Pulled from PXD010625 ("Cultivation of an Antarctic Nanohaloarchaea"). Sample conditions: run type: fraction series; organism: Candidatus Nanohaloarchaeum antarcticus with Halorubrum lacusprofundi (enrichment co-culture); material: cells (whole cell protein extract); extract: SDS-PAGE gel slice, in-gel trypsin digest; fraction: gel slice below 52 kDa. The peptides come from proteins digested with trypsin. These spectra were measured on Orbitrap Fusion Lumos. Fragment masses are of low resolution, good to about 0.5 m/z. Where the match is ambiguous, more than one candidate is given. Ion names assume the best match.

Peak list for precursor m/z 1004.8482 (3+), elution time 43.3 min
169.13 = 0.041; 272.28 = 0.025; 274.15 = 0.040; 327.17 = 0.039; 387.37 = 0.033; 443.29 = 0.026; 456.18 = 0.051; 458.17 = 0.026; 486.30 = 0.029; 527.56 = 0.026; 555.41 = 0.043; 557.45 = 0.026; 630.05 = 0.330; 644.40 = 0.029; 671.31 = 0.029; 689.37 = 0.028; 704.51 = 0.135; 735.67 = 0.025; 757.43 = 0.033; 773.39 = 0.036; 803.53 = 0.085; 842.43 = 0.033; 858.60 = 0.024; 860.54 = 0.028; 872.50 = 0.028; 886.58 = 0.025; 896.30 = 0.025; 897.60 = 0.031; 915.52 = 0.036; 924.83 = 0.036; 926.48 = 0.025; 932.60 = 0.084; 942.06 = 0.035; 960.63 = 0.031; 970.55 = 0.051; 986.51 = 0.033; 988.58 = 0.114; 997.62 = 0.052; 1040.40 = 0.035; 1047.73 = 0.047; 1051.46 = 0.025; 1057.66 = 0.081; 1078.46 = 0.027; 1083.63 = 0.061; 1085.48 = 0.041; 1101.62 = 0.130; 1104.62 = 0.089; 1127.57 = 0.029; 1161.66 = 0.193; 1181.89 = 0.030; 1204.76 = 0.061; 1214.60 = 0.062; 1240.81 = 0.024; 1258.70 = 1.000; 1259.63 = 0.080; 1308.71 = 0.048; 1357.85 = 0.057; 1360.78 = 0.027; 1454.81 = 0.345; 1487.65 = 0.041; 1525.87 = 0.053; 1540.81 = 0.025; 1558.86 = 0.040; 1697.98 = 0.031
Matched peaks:
m/z 272.28: a2
m/z 274.15: y2
m/z 557.45: y5
m/z 630.05: y12^2
m/z 704.51: y6
m/z 773.39: b7
m/z 803.53: y7
m/z 842.43: b8-H2O
m/z 860.54: b8
m/z 915.52: y8-NH3
m/z 926.48: b19^2
m/z 932.60: y8
m/z 970.55: b10-H2O
m/z 988.58: b10
m/z 1047.73: y9
m/z 1083.63: b11-H2O
m/z 1101.62: b11
m/z 1104.62: y10
m/z 1161.66: y11
m/z 1214.60: b12
m/z 1258.70: y12
m/z 1259.63: y12+i
m/z 1357.85: y13
m/z 1454.81: y14
m/z 1487.65: b15
m/z 1525.87: y15
m/z 1540.81: b16-H2O
m/z 1558.86: b16
m/z 1697.98: y17
Call: WLADETGSGAILTGDAPVPGGDEVFALVVR, 99%
Modified residues: none | Elemental formula: C135H210N34O44 | Calculated monoisotopic mass: 3011.5240 Da | Mass error: -0.4 ppm | Cleavages seen: 18 of 29 | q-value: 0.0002 | Measured neutral mass: 3011.523 Da | Residues the ladder does not order: W1-G7, G9-A10, G14-D15, A26-V28, V29-R30